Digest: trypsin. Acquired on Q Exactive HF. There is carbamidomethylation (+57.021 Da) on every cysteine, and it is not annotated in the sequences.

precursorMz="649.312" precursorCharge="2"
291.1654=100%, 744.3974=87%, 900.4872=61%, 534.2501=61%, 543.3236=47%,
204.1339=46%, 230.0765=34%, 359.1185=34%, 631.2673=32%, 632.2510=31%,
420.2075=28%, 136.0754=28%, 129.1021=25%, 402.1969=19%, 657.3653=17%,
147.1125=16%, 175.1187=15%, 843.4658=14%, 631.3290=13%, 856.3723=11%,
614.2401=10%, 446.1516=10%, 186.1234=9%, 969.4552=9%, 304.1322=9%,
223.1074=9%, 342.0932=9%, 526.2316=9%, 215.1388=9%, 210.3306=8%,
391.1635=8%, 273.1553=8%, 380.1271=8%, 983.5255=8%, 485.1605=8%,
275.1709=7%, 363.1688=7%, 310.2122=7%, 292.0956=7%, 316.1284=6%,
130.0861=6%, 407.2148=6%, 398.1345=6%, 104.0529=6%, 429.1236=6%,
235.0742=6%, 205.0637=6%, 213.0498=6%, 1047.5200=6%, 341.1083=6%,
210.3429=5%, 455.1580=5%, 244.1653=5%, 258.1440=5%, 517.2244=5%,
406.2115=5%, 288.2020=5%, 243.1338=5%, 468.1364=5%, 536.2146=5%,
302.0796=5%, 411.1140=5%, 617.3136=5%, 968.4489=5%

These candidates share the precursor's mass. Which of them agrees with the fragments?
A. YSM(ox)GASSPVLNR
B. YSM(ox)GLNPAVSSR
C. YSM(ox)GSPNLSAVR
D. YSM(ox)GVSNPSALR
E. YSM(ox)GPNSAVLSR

The answer is D. Matched b and y ions stand at 6 for A, 6 for B, 6 for C, 10 for D and 6 for E.

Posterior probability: 0.99
Peak assignments: 104.0529 immonium M; 136.0754 immonium Y; 175.1187 y1; 223.1074 a2; 288.2020 y2; 292.0956 int SM(ox)G; 304.1322 int M(ox)GV; 380.1271 b3-H2O; 391.1635 int SM(ox)GV; 398.1345 b3; 455.1580 b4; 536.2146 b5-H2O; 543.3236 y5; 617.3136 parent-CH4SO 2+; 657.3653 y6; 744.3974 y7; 843.4658 y8; 900.4872 y9; 983.5255 y10-CH4SO; 1047.5200 y10